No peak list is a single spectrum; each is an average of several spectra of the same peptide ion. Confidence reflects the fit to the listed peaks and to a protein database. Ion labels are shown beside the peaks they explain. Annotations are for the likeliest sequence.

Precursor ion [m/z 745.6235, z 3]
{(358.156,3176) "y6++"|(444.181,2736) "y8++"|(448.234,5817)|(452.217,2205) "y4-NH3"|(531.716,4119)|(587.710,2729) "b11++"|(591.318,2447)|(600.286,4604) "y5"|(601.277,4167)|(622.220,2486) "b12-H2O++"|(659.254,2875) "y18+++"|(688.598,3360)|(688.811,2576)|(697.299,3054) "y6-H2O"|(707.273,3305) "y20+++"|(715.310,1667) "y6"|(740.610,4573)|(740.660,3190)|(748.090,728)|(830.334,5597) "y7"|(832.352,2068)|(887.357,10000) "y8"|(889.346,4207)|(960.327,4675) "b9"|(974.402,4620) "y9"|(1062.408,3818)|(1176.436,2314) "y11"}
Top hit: N(+0.98)GSSTDHMEVDSSGDDMQGHK
Match confidence: 90%
Not ruled out: n/a
Monoisotopic mass: 2233.8488 Da
Explained intensity: 58%
Bond coverage: 10 of 20
Stretches of unproven order: G2-S3, S4-E9, M17-K21

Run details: Species sampled: Zea mays. Fragmentation method: CID.